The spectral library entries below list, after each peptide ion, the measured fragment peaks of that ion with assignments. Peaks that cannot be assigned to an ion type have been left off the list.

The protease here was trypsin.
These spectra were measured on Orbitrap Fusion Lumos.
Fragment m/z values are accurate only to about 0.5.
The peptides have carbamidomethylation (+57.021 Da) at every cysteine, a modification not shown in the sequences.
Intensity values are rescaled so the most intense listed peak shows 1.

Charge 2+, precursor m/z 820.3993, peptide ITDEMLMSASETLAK
129.12 0.381 y1-H2O
147.18 0.371 y1
187.21 0.586 a2
197.23 0.258 b2-H2O
215.16 0.427 b2
312.20 0.344 b3-H2O
330.20 0.381 b3
432.26 0.341 y4
441.32 0.297 b4-H2O
459.22 0.476 b4
572.30 0.320 b5-H2O
590.22 0.385 b5
648.31 0.388 y6
719.40 0.283 y7
806.48 1.000 y8
811.43 0.931 precursor-H2O++
937.48 0.971 y9
1050.56 0.701 y10
1181.57 0.276 y11
Confidence: 0.99